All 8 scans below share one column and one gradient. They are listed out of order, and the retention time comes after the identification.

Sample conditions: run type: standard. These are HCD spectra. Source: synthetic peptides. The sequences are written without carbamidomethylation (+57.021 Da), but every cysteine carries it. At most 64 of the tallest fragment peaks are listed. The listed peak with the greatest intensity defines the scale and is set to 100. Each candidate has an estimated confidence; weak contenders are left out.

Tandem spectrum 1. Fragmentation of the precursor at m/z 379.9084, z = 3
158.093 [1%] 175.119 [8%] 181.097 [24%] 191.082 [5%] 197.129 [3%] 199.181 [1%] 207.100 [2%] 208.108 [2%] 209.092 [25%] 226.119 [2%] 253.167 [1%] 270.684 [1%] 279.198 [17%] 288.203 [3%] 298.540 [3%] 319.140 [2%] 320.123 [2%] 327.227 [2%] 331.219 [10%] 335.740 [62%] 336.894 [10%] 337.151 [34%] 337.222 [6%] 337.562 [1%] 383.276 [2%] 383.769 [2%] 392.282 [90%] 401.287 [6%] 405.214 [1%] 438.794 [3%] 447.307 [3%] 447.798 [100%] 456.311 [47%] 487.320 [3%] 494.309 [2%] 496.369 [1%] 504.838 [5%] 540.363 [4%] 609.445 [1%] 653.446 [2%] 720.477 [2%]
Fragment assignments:
mz,ion
158.093,y1-NH3
175.119,y1
209.092,b2-H2O
226.119,internal-PQ
270.684,y4-NH3^2
279.198,y4^2
288.203,y2
327.227,y5-NH3^2
335.740,y5^2
336.894,y8^3
337.151,b3-H2O
383.276,y3-H2O
383.769,y6-NH3^2
392.282,y6^2
401.287,y3
447.798,y7-NH3^2
456.311,y7^2
504.838,y8^2
540.363,y4-NH3
653.446,y5-NH3
Suggested sequence: EPQLLRLLR (near certain)
Elution time: 43.7 minutes

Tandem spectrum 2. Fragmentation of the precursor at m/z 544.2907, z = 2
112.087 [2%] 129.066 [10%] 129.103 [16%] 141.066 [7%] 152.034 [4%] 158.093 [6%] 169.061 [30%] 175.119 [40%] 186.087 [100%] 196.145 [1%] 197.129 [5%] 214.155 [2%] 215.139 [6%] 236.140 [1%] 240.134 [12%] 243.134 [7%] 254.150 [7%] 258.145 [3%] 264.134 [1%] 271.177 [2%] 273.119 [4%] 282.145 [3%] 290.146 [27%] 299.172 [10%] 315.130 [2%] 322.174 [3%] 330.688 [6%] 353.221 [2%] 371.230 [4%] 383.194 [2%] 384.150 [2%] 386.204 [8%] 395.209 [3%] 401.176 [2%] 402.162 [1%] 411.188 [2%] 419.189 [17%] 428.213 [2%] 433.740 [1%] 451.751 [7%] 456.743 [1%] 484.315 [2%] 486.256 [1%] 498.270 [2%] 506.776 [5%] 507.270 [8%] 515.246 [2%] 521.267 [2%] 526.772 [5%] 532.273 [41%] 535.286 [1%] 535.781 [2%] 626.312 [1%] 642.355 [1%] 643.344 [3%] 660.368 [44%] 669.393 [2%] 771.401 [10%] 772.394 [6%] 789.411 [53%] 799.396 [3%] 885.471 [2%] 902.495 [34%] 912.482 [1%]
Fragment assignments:
mz,ion
112.087,imm. R-NH3
158.093,a2
169.061,b2-NH3
175.119,y1
186.087,b2
215.139,internal-IE-CO
240.134,internal-EK-H2O
243.134,internal-IE
258.145,internal-EK
271.177,a3
273.119,y2-NH3
282.145,b3-NH3
290.146,y2
299.172,b3
322.174,y5-NH3^2
330.688,y5^2
353.221,internal-IEK-H2O
371.230,internal-IEK
386.204,y6-H2O^2
395.209,y6^2
401.176,y3-H2O
402.162,y3-NH3
411.188,b4-NH3
419.189,y3
428.213,b4
451.751,y7^2
484.315,internal-IEKL
486.256,internal-KLED
506.776,y8-H2O^2
507.270,y8-NH3^2
515.246,y4-NH3
532.273,y4
535.286,prec-H2O^2
535.781,prec-NH3^2
642.355,y5-H2O
643.344,y5-NH3
660.368,y5
669.393,b6
771.401,y6-H2O
789.411,y6
885.471,y7-NH3
902.495,y7
Suggested sequence: GQIEKLEDR (near certain)
Elution time: 19.0 minutes

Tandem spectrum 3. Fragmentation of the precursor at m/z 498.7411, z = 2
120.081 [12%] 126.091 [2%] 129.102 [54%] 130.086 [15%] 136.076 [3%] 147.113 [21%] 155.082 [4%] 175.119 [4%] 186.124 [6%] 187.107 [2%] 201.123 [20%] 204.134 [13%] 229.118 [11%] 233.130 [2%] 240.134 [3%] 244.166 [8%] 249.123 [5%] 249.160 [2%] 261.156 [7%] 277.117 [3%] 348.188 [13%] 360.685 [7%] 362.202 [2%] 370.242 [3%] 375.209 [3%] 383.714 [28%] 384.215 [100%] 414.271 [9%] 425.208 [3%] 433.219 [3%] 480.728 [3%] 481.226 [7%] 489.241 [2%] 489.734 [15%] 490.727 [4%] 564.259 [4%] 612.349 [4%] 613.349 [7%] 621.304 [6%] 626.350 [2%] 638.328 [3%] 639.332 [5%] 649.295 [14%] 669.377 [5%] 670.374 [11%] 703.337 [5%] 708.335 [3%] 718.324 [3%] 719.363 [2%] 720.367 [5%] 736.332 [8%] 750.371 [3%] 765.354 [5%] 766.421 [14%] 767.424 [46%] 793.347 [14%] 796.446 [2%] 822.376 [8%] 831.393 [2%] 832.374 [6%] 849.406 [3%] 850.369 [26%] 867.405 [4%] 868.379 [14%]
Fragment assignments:
mz,ion
120.081,imm. F
129.102,y1-H2O
130.086,y1-NH3
147.113,y1
186.124,y2-H2O
187.107,y2-NH3
204.134,y2
249.123,a2
261.156,y3
277.117,b2
348.188,y4
360.685,y7^2
425.208,y8^2
433.219,b3
489.734,prec-H2O^2
564.259,y6
649.295,b5
703.337,y7-NH3
708.335,a6
720.367,y7
736.332,b6
765.354,a7
793.347,b7
822.376,a8
831.393,y8-H2O
849.406,y8
850.369,b8
Suggested sequence: FERSESGGK (near certain)
Elution time: 17.8 minutes

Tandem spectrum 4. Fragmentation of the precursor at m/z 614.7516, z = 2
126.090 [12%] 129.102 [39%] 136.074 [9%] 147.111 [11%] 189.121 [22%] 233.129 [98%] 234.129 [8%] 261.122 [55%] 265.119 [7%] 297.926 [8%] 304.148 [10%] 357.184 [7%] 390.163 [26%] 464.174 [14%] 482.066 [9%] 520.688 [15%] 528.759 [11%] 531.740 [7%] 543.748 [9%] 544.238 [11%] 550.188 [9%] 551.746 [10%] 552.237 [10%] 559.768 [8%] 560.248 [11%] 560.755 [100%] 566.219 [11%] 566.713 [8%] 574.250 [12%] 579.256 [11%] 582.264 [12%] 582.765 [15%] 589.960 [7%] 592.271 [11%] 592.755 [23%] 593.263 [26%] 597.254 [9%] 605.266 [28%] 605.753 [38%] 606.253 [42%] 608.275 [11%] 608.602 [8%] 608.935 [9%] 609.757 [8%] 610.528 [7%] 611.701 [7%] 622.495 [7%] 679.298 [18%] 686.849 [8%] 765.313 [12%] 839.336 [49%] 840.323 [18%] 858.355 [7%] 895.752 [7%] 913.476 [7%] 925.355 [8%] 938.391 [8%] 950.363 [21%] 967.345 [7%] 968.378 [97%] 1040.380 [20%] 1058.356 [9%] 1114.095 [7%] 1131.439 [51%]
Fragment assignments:
mz,ion
129.102,y1-H2O
136.074,imm. Y
147.111,y1
233.129,a2
261.122,b2
390.163,b3
550.188,b4
566.219,y8^2
605.753,prec-H2O^2
606.253,prec-H2O^2 isotope
679.298,y5
839.336,y6
950.363,y7-H2O
968.378,y7
1131.439,y8
Suggested sequence: PYECKDCEK (near certain)
Elution time: 14.8 minutes

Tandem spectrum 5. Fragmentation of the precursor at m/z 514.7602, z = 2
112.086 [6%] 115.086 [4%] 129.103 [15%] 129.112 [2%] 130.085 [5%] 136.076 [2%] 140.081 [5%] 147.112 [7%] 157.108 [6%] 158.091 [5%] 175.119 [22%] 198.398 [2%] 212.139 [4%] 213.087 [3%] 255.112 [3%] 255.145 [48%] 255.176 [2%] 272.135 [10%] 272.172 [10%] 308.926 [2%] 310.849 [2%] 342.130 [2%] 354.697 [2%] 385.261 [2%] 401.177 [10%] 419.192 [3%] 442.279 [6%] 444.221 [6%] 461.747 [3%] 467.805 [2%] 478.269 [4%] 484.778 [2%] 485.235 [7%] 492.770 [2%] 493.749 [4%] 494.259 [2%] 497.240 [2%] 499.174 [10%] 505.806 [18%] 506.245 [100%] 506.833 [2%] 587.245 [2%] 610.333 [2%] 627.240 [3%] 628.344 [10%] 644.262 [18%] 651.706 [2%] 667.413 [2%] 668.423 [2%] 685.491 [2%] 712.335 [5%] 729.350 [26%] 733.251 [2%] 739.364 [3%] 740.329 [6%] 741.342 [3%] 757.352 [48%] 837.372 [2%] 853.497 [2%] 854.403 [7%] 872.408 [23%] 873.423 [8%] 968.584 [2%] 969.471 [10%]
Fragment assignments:
mz,ion
112.086,imm. R-NH3
129.112,a1
157.108,y1-H2O
158.091,y1-NH3
175.119,y1
255.112,b2-NH3
255.145,y2-NH3
272.135,b2
272.172,y2
385.261,y3
401.177,b3
419.192,b8-NH3^2
442.279,y4
499.174,b4-NH3
506.245,prec-NH3^2
587.245,b5
610.333,y6-H2O
627.240,b6-NH3
628.344,y6
644.262,b6
729.350,a7
739.364,y7-H2O
740.329,b7-NH3
757.352,b7
837.372,b8-NH3
854.403,b8
872.408,y8
Suggested sequence: RDEDAGLPR (near certain)
Elution time: 17.2 minutes

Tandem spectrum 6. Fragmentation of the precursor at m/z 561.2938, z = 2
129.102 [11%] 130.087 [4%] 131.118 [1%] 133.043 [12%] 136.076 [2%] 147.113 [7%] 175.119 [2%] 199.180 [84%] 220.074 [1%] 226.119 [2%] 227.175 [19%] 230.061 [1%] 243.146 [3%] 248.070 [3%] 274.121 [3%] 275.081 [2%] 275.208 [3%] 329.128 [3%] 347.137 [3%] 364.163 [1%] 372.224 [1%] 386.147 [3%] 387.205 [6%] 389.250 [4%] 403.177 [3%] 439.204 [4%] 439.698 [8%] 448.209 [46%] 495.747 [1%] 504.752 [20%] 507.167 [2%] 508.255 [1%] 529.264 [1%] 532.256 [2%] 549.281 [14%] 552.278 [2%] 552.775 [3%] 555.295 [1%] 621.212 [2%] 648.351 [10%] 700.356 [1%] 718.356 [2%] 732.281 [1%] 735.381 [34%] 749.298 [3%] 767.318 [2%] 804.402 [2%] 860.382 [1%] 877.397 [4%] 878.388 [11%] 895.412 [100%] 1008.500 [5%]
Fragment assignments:
mz,ion
129.102,y1-H2O
130.087,y1-NH3
133.043,imm. C(cam)
147.113,y1
199.180,a2
220.074,internal-CS-CO
227.175,b2
230.061,internal-CS-H2O
243.146,internal-NK
248.070,internal-CS
274.121,internal-IC
275.081,internal-CN
275.208,y2
329.128,internal-CSV-H2O
347.137,internal-CSV
372.224,y3-NH3
387.205,b3
389.250,y3
403.177,internal-CNK
439.204,y7-H2O^2
439.698,y7-NH3^2
448.209,y7^2
495.747,y8-H2O^2
504.752,y8^2
507.167,internal-CSVC
532.256,y4-NH3
549.281,y4
552.775,prec-NH3^2
555.295,b5-H2O
648.351,y5
718.356,y6-NH3
735.381,y6
877.397,y7-H2O
878.388,y7-NH3
895.412,y7
1008.500,y8
Suggested sequence: LICSVCNKK (near certain)
Elution time: 15.8 minutes

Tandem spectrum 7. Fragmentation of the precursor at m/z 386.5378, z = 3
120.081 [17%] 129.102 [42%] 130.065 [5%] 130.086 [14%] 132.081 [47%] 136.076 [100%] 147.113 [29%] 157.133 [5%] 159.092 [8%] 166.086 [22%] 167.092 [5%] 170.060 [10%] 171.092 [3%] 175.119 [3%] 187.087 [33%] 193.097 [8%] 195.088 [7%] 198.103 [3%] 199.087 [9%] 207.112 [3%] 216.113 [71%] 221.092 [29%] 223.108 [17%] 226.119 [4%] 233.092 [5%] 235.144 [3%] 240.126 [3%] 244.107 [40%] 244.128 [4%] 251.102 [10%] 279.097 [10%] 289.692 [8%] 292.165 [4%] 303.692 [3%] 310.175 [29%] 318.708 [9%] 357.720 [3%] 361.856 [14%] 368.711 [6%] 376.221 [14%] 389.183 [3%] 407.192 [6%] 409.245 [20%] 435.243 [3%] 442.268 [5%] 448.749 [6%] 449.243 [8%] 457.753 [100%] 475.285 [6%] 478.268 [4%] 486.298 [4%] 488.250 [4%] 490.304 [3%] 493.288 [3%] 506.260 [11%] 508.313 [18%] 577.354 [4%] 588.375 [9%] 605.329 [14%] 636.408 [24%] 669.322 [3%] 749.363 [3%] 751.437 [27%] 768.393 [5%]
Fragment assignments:
mz,ion
129.102,y1-H2O
130.086,y1-NH3
136.076,imm. Y
147.113,y1
159.092,imm. W
216.113,a2
244.107,b2
244.128,internal-DK
251.102,internal-YD-CO
279.097,internal-YD
292.165,y2-H2O
310.175,y2
318.708,y5^2
376.221,y6^2
407.192,internal-YDK
409.245,y3
442.268,internal-DKVV
448.749,y7-H2O^2
449.243,y7-NH3^2
457.753,y7^2
490.304,y4-H2O
506.260,internal-YDKV
508.313,y4
636.408,y5
749.363,b6
751.437,y6
Suggested sequence: GWYDKVVYK (near certain)
Elution time: 31.5 minutes

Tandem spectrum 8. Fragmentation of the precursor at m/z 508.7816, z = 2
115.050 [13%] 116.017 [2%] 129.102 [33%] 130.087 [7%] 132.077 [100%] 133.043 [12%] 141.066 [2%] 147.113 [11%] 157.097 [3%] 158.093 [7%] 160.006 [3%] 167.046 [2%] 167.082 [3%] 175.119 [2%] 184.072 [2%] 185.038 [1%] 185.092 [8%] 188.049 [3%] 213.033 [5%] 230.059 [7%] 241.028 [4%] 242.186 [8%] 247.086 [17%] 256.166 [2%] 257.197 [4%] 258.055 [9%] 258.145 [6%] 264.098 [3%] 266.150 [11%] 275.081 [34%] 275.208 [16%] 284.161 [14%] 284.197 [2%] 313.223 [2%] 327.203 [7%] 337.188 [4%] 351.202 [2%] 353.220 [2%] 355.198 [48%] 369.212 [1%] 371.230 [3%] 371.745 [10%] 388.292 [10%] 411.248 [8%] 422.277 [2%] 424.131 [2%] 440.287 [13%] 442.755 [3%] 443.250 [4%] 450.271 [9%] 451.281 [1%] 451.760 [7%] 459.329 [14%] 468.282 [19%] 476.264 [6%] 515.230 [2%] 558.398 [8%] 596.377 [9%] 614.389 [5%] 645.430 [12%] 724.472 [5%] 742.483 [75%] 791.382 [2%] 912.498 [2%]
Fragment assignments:
mz,ion
129.102,y1-H2O
130.087,y1-NH3
133.043,imm. C(cam)
147.113,y1
247.086,a2
257.197,y2-H2O
258.055,b2-NH3
258.145,internal-SVA
266.150,internal-PSV-H2O
275.081,b2
275.208,y2
284.161,internal-PSV
284.197,internal-VAL
313.223,internal-ALK
355.198,internal-PSVA
371.230,internal-SVAL
371.745,y7^2
388.292,y3
442.755,y8-H2O^2
443.250,y8-NH3^2
451.760,y8^2
459.329,y4
468.282,internal-PSVAL
558.398,y5
596.377,internal-PSVALK
645.430,y6
724.472,y7-H2O
742.483,y7
Suggested sequence: NCPSVALKK (near certain)
Elution time: 16.5 minutes